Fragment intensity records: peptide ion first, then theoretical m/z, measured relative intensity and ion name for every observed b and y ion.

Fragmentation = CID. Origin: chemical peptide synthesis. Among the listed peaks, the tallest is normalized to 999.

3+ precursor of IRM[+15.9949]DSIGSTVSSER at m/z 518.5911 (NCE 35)
	304.162|33 <y2+>
	339.674|33 <y6++>
	366.689|67 <b6++>
	383.190|33 <y7++>
	391.194|200 <y3+>
	395.200|33 <b7++>
	411.701|67 <y8++>
	438.716|67 <b8++>
	478.226|999 <y4+>
	489.240|166 <b9++>
	538.774|633 <b10++>
	577.294|300 <y5+>
	582.290|266 <b11++>
	619.287|67 <b5+>
	678.342|67 <y6+>
	690.327|33 <b13++>
	732.371|133 <b6+>
	789.392|33 <b7+>
	822.395|67 <y8+>

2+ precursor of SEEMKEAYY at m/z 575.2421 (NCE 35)
	182.081|290 <y1+>
	217.082|180 <b2+>
	345.145|250 <y2+>
	346.124|140 <b3+>
	416.182|20 <y3+>
	467.205|70 <y7++>
	477.165|100 <b4+>
	484.705|120 <b8++>
	531.726|10 <y8++>
	545.224|50 <y4+>
	605.260|40 <b5+>
	673.319|160 <y5+>
	734.303|70 <b6+>
	804.360|190 <y6+>
	805.340|390 <b7+>
	933.402|420 <y7+>
	968.403|999 <b8+>

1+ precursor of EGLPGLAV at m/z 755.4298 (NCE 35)
	397.208|30 <b4+>
	454.230|20 <b5+>
	456.282|999 <y5+>
	567.314|350 <b6+>
	569.366|40 <y6+>
	638.351|450 <b7+>

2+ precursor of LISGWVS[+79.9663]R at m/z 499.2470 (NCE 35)
	175.119|40 <y1+>
	227.175|350 <b2+>
	314.207|100 <b3+>
	342.117|50 <y2+>
	371.229|30 <b4+>
	386.163|80 <y6++>
	441.186|360 <y3+>
	442.705|60 <y7++>
	557.308|50 <b5+>
	627.265|50 <y4+>
	656.377|30 <b6+>
	684.286|90 <y5+>
	771.319|999 <y6+>
	823.375|30 <b7+>
	884.403|10 <y7+>